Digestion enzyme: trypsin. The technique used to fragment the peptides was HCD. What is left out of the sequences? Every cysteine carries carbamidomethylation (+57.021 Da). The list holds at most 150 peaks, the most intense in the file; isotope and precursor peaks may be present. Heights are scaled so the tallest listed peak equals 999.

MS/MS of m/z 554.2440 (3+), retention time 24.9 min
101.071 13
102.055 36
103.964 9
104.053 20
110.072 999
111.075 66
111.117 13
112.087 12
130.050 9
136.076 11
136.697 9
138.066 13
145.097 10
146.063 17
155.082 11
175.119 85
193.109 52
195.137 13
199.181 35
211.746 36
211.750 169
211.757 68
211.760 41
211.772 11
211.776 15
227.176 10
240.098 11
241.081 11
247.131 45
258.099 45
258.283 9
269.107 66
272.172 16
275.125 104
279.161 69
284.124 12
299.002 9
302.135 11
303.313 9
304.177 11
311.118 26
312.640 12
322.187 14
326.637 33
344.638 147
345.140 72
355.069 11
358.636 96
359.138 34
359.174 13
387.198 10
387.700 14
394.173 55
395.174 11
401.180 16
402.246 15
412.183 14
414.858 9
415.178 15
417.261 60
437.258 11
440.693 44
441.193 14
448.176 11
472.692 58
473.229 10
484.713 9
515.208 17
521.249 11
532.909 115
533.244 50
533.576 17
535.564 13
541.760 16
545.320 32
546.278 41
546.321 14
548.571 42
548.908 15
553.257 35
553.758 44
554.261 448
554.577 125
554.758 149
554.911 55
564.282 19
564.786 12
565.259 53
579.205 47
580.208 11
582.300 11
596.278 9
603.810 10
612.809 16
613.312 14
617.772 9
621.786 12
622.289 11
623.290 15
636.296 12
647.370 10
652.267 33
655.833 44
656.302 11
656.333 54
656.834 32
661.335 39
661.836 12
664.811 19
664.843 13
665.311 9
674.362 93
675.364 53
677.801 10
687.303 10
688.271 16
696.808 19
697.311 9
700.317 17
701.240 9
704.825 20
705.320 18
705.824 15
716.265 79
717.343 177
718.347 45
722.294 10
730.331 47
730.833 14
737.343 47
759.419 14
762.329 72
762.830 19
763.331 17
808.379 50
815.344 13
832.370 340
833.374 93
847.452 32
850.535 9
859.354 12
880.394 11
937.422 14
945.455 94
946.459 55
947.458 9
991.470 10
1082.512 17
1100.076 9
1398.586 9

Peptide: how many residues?
13 residues long.

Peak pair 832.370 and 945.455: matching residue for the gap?
The spacing of 113.085 matches leucine or isoleucine (L/I), whose residue mass is 113.084.

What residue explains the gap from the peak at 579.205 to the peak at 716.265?
A difference of 137.060 is observed; it matches histidine (H), residue mass 137.059.

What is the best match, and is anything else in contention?
* HMM(ox)YHLDGNSHFR: 0.99

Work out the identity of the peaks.
imm. M 104.053, imm. H 110.072, imm. H+i 111.075, imm. R-NH3 112.087, imm. Y 136.076, y1 175.119, b2 269.107, y2-H2O 304.177, y2 322.187, b5^2 358.636, b5^2+i 359.138, y6^2 359.174, b6^2 415.178, b7^2 472.692, y8^2 473.229, b4-CH4SO 515.208, p-CH4SO^3 532.909, p-CH4SO^3+i 533.244, p-CH4SO^3+2i 533.576, y9^2 541.760, y4 546.278, p-NH3^3 548.571, p-NH3^3+i 548.908, b4 579.205, b4+i 580.208, y10^2 623.290, b5-CH4SO 652.267, y11-CH4SO^2 664.811, y11-CH4SO^2+i 665.311, a5 688.271, y11^2 696.808, y11^2+i 697.311, y6-NH3 700.317, b5 716.265, y6 717.343, y6+i 718.347, y12-CH4SO^2 730.331, y12-CH4SO^2+i 730.833, y12^2 762.329, y12^2+i 762.830, y12^2+2i 763.331, y7-NH3 815.344, y7 832.370, y7+i 833.374, y8 945.455, y8+i 946.459, y8+2i 947.458, y9 1082.512

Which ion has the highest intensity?
The peak at m/z 110.072 is assigned to imm. H, which represents the immonium ion of histidine.

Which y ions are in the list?
y1, y2, y4, y6, y7, y8, y9, y10, y11 and y12.

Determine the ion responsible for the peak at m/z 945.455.
m/z: 945.455 | Ion: y8 | Description: the last 8 residues (LDGNSHFR), charge 1+